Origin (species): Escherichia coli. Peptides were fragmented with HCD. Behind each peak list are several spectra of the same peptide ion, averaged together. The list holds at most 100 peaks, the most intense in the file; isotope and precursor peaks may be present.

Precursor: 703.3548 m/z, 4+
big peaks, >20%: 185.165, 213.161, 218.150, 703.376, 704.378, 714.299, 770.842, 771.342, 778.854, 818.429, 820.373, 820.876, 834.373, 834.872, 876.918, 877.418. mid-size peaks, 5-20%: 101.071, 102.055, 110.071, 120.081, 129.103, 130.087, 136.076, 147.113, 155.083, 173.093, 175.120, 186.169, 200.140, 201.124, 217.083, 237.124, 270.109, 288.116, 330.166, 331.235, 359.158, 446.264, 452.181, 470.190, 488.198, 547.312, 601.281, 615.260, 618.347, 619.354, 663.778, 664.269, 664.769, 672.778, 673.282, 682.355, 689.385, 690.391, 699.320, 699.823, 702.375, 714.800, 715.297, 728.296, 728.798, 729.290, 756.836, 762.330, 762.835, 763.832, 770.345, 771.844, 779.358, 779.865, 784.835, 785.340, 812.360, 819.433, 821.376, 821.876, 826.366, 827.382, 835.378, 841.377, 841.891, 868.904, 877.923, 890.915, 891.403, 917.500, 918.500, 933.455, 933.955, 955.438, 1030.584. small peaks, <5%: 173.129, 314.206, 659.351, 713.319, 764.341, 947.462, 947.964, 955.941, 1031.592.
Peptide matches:
1) LVTYQTDANGQPVNQILVEAATDIAK, carrying a potassium ion in place of a proton (+37.956 Da) at an undetermined site	fairly confident
Protein: Succinate--CoA ligase [ADP-forming] subunit beta (sucC, P0A836) | Protein positions: 81-106
Labelled peaks: y1 (147.113), y2 (218.150), y3 (331.235), y4 (446.264), y5 (547.312), y6 (618.347), y7 (689.385), y8 (818.429), y9 (917.500), y10 (1030.584), b2 (213.161), b3 (314.206), y1-H2O (129.103), y1-NH3 (130.087), y2-H2O (200.140), y2-NH3 (201.124), a2 (185.165), int(ATD-H2O) (270.109), int(ATD) (288.116), int(TDI) (330.166), int(AATD) (359.158), immonium Q (101.071), immonium E (102.055), immonium Y (136.076), a2 isotope (186.169), y6 isotope (619.354), y7 isotope (690.391), y8 isotope (819.433), y9 isotope (918.500), y10 isotope (1031.592)